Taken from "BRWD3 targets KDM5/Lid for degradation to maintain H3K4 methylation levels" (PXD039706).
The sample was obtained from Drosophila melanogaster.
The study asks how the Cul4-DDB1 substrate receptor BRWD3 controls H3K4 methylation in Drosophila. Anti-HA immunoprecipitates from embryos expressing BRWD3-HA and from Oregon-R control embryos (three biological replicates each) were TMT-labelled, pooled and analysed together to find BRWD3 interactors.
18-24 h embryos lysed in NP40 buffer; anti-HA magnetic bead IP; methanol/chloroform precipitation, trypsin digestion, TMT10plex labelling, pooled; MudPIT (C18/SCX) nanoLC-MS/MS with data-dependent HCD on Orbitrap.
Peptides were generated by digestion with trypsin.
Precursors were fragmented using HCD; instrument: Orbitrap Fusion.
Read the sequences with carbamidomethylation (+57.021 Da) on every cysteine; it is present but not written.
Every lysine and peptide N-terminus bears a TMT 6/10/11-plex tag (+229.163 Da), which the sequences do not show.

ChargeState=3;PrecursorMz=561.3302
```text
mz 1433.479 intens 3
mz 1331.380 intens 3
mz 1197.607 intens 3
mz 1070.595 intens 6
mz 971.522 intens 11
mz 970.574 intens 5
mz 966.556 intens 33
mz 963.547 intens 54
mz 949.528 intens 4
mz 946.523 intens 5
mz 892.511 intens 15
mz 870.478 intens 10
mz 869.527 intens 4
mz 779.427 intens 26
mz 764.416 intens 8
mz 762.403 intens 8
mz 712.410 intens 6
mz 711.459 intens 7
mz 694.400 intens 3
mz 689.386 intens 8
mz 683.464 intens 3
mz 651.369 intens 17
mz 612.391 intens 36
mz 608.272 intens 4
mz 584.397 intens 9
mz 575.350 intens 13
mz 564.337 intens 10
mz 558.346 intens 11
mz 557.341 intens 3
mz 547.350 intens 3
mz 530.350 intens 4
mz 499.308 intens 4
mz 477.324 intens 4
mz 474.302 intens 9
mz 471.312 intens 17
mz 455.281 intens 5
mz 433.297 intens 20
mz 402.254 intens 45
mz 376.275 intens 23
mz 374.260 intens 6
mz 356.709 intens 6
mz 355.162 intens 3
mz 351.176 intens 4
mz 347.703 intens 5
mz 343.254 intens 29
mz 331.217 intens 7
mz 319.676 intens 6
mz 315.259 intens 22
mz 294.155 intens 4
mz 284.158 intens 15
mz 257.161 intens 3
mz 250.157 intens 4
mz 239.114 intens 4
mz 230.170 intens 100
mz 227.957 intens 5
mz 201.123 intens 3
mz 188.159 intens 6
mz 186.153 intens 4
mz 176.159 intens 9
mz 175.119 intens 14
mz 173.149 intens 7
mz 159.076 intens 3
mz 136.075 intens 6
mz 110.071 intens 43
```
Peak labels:
110.07	H immonium
175.12	y1
230.17	whole tag
257.16	y2-NH3
331.22	b1
347.70	y6-H2O++
356.71	y6++
374.26	a2
402.25	b2
471.31	a3
474.30	y4
499.31	b3
557.34	y5-H2O
575.35	y5
584.40	a4
612.39	b4
683.46	a5
694.40	y6-H2O
711.46	b5
712.41	y6
869.53	b7
870.48	y8
970.57	b8
971.52	y9
1070.60	y10
Likeliest peptide: TAPLVTGTHTSLVR [very strong]
Modifications: only the fixed ones | Chemical formula: C71[13C]4H129N20[15N]O22 | Precursor mass error: -2.2 ppm | Bonds covered: 11 of 13 | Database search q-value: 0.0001 | Measured neutral mass: 1680.969 Da | Order taken from the database: S11-V13